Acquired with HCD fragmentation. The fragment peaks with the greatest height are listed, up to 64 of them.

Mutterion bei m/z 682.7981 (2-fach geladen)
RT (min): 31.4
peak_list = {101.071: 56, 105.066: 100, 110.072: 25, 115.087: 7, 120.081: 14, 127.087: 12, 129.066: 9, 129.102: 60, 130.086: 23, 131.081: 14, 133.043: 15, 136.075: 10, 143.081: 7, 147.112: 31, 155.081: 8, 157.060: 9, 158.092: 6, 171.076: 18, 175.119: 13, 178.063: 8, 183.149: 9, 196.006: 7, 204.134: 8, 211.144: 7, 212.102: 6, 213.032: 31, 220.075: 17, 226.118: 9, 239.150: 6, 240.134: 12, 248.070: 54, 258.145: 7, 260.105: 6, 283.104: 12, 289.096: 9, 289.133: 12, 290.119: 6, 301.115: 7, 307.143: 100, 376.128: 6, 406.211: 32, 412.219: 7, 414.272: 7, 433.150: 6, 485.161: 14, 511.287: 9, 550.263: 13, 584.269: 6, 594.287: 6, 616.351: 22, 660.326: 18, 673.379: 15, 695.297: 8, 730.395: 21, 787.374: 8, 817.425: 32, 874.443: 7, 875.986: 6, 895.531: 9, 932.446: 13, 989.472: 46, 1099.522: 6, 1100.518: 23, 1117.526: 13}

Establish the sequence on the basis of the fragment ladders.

Precursor record: m/z 682.7981 | charge 2+ | neutral mass 1363.582 Da.

Beginning at water plus a proton (19.018), read the y ions from the C-terminus:
y1 147.112: +128.094 = K
y2 307.143: +160.031 = C(+57.02)
y3 406.211: +99.068 = V
y5 616.351: +210.140 = a gap, perhaps L/I + P
y(n) 730.395: +114.044 = perhaps N, or G + G
y(n) 817.425: +87.030 = S
y(n) 932.446: +115.021 = D
y(n) 989.472: +57.026 = G
y(n) 1117.526: +128.054 = Q
Intact peptide (MH+) less the final y ion: 247.06 = a gap, perhaps C(+57.02) + S

For the b series, read from the N-terminus and start from a proton (1.007):
b2 248.070: +247.063 = a gap, perhaps C(+57.02) + S
b3 376.128: +128.058 = Q
b4 433.150: +57.022 = G

These steps get as far as (247.063 Da)QGDS(114.044 Da)(210.140 Da)VC(cam)K, leaving the gaps open.

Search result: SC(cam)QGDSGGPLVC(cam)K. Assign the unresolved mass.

247.063 = SC(cam) (calculated 247.063)
114.044 = GG (calculated 114.043)
210.140 = PL (calculated 210.137)
Calculated mass 1363.586 Da; observed 1363.582 Da.

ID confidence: secure
Interpreted peaks:
- imm. Q, 101.07
- internal GP-CO, 127.09
- y1-H2O, 129.10
- y1-NH3, 130.09
- imm. C(cam), 133.04
- y1, 147.11
- internal GP, 155.08
- internal PL-CO, 183.15
- internal PL, 211.14
- internal GGP, 212.10
- a2, 220.08
- b2, 248.07
- internal VC(cam), 260.11
- internal C(cam)Q, 289.10
- y2-H2O, 289.13
- y2-NH3, 290.12
- internal QGD, 301.12
- y2, 307.14
- b3, 376.13
- y3, 406.21
- b4, 433.15
- y11-H2O++, 550.26
- y5, 616.35
- y7, 730.40
- y8, 817.43
- y9, 932.45
- y10, 989.47
- y11-H2O, 1099.52
- y11, 1117.53